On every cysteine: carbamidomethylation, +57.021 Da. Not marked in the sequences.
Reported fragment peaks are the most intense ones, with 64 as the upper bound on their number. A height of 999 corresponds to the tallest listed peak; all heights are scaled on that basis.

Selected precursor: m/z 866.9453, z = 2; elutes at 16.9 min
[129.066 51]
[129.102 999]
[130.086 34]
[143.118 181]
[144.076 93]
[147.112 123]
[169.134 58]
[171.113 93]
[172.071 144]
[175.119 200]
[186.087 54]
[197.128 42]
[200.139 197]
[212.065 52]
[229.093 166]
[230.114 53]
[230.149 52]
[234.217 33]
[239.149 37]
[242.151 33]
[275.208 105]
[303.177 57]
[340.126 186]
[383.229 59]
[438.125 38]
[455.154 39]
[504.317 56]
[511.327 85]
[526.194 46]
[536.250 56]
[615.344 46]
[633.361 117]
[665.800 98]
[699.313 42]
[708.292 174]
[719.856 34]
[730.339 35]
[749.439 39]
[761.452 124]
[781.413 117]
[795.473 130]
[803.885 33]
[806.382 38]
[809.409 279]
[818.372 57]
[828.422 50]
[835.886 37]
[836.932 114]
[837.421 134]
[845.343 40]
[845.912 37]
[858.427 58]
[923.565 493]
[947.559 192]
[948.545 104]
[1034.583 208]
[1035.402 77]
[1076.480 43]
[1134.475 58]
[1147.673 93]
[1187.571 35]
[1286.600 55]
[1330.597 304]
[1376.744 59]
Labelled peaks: y1 +K = 147.11 | y2 +K = 275.21 | y4 +TQ = 504.32 | y5 +E = 633.36 | y6 +K = 761.45 | y8 +SV = 947.56 | y9 +S = 1034.58 | y10 +L = 1147.67 | y12 +DN = 1376.74 | y14^2 +GQ = 781.41 | b1 +[Carbamyl]-Q = 172.07 | b2 +G = 229.09 | b6 = 699.31 | y1-18 = 129.10 | y1-17 = 130.09 | y5-18 = 615.34 | b2-17 = 212.07 | b3-17 = 340.13 | b4-17 = 455.15 | a1 = 144.08 | precursor-17^2 = 858.43
Candidates, best first: {"[Carbamyl]-QGQDNLSSVKETQKK": "almost certain"}
Intensity explained: 44%
Bonds covered: 11 of 14
Organism: Homo sapiens
Measured neutral mass: 1731.876 Da
Order not fixed by the main ion series: D4-N5, S8-V9, T12-Q13

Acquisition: Species of origin: Homo sapiens. The proteins had been digested by trypsin. The technique used to fragment the peptides was HCD.